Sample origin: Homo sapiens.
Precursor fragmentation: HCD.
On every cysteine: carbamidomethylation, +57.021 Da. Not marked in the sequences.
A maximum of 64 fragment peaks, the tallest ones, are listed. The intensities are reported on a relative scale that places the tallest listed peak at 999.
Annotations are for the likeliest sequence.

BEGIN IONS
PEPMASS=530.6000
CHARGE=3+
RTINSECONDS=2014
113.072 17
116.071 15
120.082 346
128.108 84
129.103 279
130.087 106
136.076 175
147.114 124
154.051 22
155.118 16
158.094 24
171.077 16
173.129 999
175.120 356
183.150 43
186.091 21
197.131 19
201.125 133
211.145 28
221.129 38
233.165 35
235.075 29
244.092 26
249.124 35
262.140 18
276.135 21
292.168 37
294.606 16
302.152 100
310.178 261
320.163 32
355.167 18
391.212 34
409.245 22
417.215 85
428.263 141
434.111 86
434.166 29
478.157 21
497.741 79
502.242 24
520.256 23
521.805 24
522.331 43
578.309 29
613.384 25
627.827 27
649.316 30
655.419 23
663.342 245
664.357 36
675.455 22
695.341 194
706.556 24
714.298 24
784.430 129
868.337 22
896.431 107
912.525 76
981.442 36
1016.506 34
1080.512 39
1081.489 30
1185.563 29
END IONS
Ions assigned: 120.082 immonium F; 129.103 y1-H2O; 130.087 y1-NH3; 136.076 immonium Y; 147.114 y1; 173.129 a2; 201.125 b2; 235.075 int SM(+15.99); 244.092 int NE; 292.168 y2-H2O; 310.178 y2; 409.245 y3; 522.331 y4; 578.309 y9²⁺; 663.342 y11-CH4SO²⁺; 695.341 y11²⁺; 784.430 y6; 912.525 y7
Hits:
1) TVSM(+15.99)NEKFDLVYK [0.90]
Modified residues: oxidation on M4 | Precursor mass error: -1.6 ppm | Bond coverage: 8 of 12 | Source protein: Sulfotransferase 4A1 (SULT4A1, Q9BR01) | Protein's organism: Homo sapiens